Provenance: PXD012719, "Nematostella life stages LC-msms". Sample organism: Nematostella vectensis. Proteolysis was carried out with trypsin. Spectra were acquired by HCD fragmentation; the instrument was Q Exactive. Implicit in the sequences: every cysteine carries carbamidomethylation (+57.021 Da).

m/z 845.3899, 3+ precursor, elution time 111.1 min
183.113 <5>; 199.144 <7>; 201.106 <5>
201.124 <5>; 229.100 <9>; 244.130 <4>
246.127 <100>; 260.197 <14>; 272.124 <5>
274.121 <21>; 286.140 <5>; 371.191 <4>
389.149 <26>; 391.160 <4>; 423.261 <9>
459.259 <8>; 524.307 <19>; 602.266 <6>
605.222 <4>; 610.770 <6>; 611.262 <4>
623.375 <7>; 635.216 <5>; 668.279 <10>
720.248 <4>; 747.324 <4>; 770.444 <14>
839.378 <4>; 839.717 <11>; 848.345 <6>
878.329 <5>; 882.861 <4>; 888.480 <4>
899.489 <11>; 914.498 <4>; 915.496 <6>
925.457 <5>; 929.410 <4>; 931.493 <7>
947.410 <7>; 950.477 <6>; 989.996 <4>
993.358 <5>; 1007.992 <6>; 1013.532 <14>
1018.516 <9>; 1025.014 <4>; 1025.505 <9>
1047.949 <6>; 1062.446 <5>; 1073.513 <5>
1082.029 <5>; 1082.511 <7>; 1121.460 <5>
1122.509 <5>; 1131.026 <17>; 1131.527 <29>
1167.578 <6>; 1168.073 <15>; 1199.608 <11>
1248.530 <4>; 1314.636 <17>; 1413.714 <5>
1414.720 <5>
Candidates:
1. CIDMDKDDKVDWNEFVTYLK: 0.99
Modifications: only the fixed ones; Explained intensity: 69%; Backbone bonds with an ion: 16 of 19; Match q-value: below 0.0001; Protein match: EF-hand domain-containing protein (NEMVEDRAFT_v1g247152, A7SSK5); Residues: 102-121; Organism: Nematostella vectensis; Measured neutral mass: 2533.148 Da
Peak identities: 260.197 is y2, 423.261 is y3, 524.307 is y4, 623.375 is y5, 770.444 is y6, 899.489 is y7, 1013.532 is y8, 1199.608 is y9, 1314.636 is y10, 1413.714 is y11, 950.477 is y15++, 1007.992 is y16++, 1073.513 is y17++, 1131.026 is y18++, 274.121 is b2, 389.149 is b3, 635.216 is b5, 878.329 is b7, 993.358 is b8, 1121.460 is b9, 610.770 is b10++, 668.279 is b11++, 882.861 is b14++, 1122.509 is y18-NH3++, 1047.949 is b17-NH3++, 246.127 is a2, 839.717 is parent-NH3+++, 183.113 is int(VT-H2O), 201.124 is int(VT), 244.130 is int(DK), 391.160 is int(NEF), 1131.527 is y18++ isotope, 1414.720 is y11 isotope